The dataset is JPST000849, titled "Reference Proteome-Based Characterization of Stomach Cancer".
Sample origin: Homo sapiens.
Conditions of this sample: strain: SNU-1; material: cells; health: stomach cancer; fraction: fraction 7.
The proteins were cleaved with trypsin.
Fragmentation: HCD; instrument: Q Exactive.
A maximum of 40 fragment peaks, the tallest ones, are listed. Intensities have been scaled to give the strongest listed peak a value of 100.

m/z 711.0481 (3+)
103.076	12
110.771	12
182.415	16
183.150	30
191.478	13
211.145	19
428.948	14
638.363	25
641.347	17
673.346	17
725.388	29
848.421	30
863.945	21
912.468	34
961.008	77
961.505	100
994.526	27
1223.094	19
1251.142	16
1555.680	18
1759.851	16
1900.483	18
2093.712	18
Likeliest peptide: LPPPPGSPLGHSPTASPPPTAR
Reliability: probable, 90%
Other candidates: none in contention
Modified residues: none
Formula: C96H151N27O28
Intensity explained: 61%
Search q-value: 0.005
Neutral mass: 2130.122 Da
Order not fixed by the main ion series: L1-P2, P5-S12, P13-A15, P17-R22
Peak identities: 638.363 [y_6] | 725.388 [y_7] | 994.526 [y_10] | 863.945 [y_18++] | 912.468 [y_19++] | 961.008 [y_20++] | 211.145 [b_2] | 183.150 [a_2] | 961.505 [y_20++ isotope]